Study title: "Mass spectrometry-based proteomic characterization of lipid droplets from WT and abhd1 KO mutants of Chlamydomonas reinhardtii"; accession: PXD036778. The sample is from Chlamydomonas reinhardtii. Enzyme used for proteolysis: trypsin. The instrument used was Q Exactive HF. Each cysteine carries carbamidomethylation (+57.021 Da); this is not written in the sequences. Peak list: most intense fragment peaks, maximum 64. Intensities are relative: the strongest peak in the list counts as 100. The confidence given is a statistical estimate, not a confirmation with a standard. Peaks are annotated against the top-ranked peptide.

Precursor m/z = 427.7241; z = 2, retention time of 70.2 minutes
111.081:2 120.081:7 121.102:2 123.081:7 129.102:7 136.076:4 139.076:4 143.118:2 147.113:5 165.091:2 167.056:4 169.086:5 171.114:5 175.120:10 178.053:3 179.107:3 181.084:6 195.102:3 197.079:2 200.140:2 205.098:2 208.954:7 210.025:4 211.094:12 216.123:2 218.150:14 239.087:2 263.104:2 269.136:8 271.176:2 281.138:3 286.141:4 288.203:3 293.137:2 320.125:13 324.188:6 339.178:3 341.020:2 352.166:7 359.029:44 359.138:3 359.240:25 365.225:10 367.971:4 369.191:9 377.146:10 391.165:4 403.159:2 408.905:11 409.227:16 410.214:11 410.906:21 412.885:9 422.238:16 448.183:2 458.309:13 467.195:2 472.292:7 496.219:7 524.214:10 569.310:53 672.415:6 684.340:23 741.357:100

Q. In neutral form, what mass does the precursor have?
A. Take the m/z, subtract 1.00728, multiply what remains by 2, and you get 853.434 Da.

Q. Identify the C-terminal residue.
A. Residue: lysine (K).

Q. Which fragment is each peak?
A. 741.36: y7; 569.31: y5; 684.34: y6; 422.24: y4; 218.15: y2; 320.13: internal GDF; 377.15: internal GDFG; 365.23: y3; 129.10: y1-H2O; 120.08: imm F; 352.17: internal FGF; 171.11: b2; 147.11: y1; 286.14: b3; 467.20: internal DFGF; 143.12: a2; 200.14: y2-H2O

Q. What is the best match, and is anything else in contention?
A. LGDFGFAK (prob. 0.98)

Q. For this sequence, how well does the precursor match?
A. With a calculated m/z of 427.7240, the error comes to +0.3 ppm.

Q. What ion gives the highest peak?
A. m/z 741.357 is assigned as y7, that is, the last 7 residues (GDFGFAK), charge 1+.

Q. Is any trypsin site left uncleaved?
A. Missed sites: 0.

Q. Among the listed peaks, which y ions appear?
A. y1, y2, y3, y4, y5, y6 and y7.